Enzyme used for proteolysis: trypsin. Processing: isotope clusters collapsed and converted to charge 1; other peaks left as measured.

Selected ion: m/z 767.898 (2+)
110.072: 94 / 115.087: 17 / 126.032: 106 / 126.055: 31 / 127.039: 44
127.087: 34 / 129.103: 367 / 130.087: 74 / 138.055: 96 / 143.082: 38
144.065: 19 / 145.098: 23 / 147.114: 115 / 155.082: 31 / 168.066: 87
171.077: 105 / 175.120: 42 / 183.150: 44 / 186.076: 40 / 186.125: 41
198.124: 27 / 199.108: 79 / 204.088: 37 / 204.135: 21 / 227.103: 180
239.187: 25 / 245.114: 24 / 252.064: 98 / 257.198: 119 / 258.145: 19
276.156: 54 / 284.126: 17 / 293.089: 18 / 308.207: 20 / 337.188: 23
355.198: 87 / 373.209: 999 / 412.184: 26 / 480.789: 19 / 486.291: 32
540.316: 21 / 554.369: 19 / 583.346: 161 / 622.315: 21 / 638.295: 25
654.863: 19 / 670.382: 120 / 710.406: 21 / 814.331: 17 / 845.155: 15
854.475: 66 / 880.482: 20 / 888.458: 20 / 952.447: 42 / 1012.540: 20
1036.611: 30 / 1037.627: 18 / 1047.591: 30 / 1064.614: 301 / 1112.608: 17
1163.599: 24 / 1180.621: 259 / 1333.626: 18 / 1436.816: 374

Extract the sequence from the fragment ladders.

Since the precursor at m/z 767.898 has charge 2+, its neutral mass is 1533.781 Da.

y series from the C-terminal end, starting value H2O + H+ (19.018):
y1 147.114: +128.096 = K
y2 276.156: +129.042 = E
y3 373.209: +97.053 = P
y4 486.291: +113.082 = L/I
y5 583.346: +97.055 = P
y6 670.382: +87.036 = S
y(n) 1012.540: +342.158 = a gap (residues unknown)
Last y -> MH+ (whole peptide): 522.25 = a gap (residues unknown)

In the b series, reading runs from the N-terminus and begins at a proton (1.007):
b2 257.198: +256.191 = tentatively K + K
b(n) 638.295: +381.097 = a gap (residues unknown)
b(n) 952.447: +314.152 = a gap (could be Q + W, in either order)

From b 257.198, y 1012.540 and the neutral mass: 266.06 = a gap (residues unknown)
From b 638.295, y 1012.540 and the neutral mass: 115.04 = D
From b 638.295, y 670.382 and the neutral mass: 227.12 = a gap (could be A + R, or L/I + N, or Q + V, in either order)

So far the sequence reads [gap 256.191][gap 266.06]D[gap 227.12]SPLPEK, with masses in place of the unread parts. L is written for L/I.

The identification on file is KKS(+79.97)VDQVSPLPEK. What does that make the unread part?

KK accounts for the 256.191 gap (calc. 256.190).
S(+79.97)V accounts for the 266.06 gap (calc. 266.067).
QV accounts for the 227.12 gap (calc. 227.127).
Calculated mass 1533.780 Da; observed 1533.781 Da.

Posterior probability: 0.99
Identified fragments: 129.103 -> y1-H2O; 130.087 -> y1-NH3; 147.114 -> y1; 199.108 -> internal PE-CO; 227.103 -> internal PE; 239.187 -> b2-H2O; 257.198 -> b2; 258.145 -> y2-H2O; 276.156 -> y2; 355.198 -> y3-H2O; 373.209 -> y3; 486.291 -> y4; 540.316 -> b5-H3PO4; 583.346 -> y5; 638.295 -> b5; 654.863 -> y12-H3PO4++; 670.382 -> y6; 854.475 -> b8-H3PO4; 880.482 -> y8-NH3; 952.447 -> b8; 1012.540 -> y9; 1064.614 -> b10-H3PO4; 1180.621 -> y11-H3PO4